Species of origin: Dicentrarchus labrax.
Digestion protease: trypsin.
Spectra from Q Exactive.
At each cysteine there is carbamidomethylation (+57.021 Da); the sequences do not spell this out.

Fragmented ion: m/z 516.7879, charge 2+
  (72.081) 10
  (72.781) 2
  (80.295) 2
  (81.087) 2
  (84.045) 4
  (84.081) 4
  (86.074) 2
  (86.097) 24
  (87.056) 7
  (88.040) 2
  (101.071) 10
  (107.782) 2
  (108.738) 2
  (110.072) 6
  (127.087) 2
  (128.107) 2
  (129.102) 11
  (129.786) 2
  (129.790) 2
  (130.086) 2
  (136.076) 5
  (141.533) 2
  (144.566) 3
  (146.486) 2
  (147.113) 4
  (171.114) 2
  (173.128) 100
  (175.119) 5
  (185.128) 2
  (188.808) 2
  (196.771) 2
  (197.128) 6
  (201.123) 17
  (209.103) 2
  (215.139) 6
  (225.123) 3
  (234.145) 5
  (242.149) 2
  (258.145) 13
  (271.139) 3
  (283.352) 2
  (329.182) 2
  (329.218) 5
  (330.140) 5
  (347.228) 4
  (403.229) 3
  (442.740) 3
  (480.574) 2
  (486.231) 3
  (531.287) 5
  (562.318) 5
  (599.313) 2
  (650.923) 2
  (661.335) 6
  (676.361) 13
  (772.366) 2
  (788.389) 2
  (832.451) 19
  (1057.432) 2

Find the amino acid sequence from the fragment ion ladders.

The precursor is at m/z 516.7879, its charge is 2+, and its neutral mass is 1031.561 Da.

y series, reading in from the C-terminus, initial value water plus a proton (19.018):
y1 147.113: +128.095 = K
y2 234.145: +87.032 = S
y3 347.228: +113.083 = L/I
y5 562.318: +215.090 = a gap, perhaps N + T, or Q + S
y6 676.361: +114.043 = N
y ion 832.451: +156.090 = a gap, perhaps R, or G + V
Difference between MH+ and the last y ion: 200.12 = a gap, perhaps L/I + S, or T + V

The b-ion series, read from the N-terminus, with a start of 1.007 (one proton):
b2 201.123: +200.116 = a gap, perhaps L/I + S, or T + V
b3 258.145: +57.022 = G

Joining the ladders at b 258.145 and y 676.361: 99.07 = V

These singly charged ions give only part of the sequence: {200.116}GVN{215.090}LSK. Read L as L or I.

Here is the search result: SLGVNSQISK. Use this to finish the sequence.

SL accounts for the 200.116 gap (calc. 200.116).
SQ accounts for the 215.090 gap (calc. 215.091).
Total: 1031.561 Da calculated, 1031.561 Da from the precursor.

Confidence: firm, 99%
What each peak is:
immonium V: 72.081
immonium Q-NH3: 84.045
immonium K-NH3: 84.081
immonium L/I: 86.097
immonium N: 87.056
immonium Q: 101.071
y1-H2O: 129.102
y1-NH3: 130.086
y1: 147.113
LG internal: 171.114
a2: 173.128
b2: 201.123
y2: 234.145
QI internal: 242.149
b3: 258.145
GVN internal: 271.139
SQI internal: 329.182
y3-H2O: 329.218
NSQ internal: 330.140
y3: 347.228
y5: 562.318
y6: 676.361
y8: 832.451